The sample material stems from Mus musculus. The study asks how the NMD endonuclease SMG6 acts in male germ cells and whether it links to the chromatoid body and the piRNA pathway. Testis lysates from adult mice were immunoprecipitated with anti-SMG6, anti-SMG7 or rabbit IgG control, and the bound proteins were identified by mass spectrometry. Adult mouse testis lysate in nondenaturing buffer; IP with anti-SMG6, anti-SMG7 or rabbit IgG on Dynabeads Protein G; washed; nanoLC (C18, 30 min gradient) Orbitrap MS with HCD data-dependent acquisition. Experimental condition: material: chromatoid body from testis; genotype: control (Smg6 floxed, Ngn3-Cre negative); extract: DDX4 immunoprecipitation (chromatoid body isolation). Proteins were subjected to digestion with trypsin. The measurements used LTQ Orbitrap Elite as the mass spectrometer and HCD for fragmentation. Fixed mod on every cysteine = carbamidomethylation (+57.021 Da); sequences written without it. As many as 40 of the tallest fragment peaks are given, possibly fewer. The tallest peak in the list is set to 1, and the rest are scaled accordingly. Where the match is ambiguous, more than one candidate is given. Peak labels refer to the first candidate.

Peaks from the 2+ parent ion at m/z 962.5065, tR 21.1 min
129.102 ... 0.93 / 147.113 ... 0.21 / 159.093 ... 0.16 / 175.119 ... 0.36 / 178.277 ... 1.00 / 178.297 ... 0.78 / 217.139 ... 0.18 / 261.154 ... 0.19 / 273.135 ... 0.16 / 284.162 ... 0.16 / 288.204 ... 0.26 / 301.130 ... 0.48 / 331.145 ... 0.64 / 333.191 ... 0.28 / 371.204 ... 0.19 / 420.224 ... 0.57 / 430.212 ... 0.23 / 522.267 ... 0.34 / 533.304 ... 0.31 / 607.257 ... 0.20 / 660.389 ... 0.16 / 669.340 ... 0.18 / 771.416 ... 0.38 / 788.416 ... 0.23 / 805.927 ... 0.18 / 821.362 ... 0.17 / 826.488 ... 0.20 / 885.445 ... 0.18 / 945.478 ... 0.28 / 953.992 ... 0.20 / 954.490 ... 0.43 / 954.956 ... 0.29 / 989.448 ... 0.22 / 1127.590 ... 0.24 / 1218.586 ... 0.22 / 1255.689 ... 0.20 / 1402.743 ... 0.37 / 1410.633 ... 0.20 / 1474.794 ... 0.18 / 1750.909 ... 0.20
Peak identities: y1 (175.119), b5 (522.267), b6 (669.340), y13 2+ (805.927), y7 (885.445), precursor-NH3 2+ (953.992), precursor-NH3 2+ isotope (954.490), y9 (1127.590), y10 (1255.689), y11 (1402.743)
Possible peptides:
1. ALEHAFKLEHIMDLTR [0.90]
PTMs: none
Chemical formula: C86H138N24O24S
Calculated monoisotopic mass: 1923.0037 Da
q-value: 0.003
Protein match: Cytoplasmic dynein 1 heavy chain 1 (Dync1h1, Q9JHU4)
Location: 2434-2449
Protein's organism: Mus musculus
Order not shown by the fragments: A1-E3, H4-A5, L8-E9, H10-T15